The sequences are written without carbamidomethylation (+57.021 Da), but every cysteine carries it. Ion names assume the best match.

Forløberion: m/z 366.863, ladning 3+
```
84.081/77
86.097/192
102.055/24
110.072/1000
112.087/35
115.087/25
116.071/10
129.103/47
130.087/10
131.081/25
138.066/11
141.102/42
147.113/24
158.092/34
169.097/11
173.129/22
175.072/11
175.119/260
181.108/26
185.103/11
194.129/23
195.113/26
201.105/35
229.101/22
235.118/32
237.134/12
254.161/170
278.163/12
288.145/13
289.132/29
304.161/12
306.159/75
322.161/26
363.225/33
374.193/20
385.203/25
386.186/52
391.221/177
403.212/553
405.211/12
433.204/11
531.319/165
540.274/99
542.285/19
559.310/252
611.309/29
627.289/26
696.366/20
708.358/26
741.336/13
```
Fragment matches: 175.119 (y1 +R); 306.159 (y2 +M); 403.212 (y3 +P); 540.274 (y4 +H); 611.309 (y5 +A); 708.358 (y6 +P); 254.161 (b2 +PR); 391.221 (b3 +H); 559.310 (b5 +PA); 696.366 (b6 +H); 158.092 (y1-NH3); 289.132 (y2-NH3); 385.203 (y3-H2O); 386.186 (y3-NH3); 237.134 (b2-NH3); 374.193 (b3-NH3); 542.285 (b5-NH3); 363.225 (a3); 531.319 (a5); 141.102 (internal PA-CO); 169.097 (internal PA); 201.105 (internal PM-CO); 229.101 (internal PM); 235.118 (internal HP); 110.072 (Imm-H); 112.087 (Imm-R-NH3)
Likeliest peptide: PRHPAHPMR, 99%
PTMs: none; Formula: C47H75N19O10S; Calculated monoisotopic mass: 1097.5665 Da; Explained intensity: 82%; Cleavages seen: 7 of 8; Protein match: Plectin (PLEC, Q15149); Location: 933-941; Order not fixed by the main ion series: P1-R2

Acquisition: The sample analysed here came from Homo sapiens. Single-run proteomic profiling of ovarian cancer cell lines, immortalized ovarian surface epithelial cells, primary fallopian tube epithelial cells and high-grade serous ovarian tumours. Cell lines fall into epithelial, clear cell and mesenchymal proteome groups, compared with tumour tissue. Experimental condition: material: cell line; strain: OVCAR5. Proteins were subjected to digestion with trypsin. Tandem mass spectra were obtained by HCD.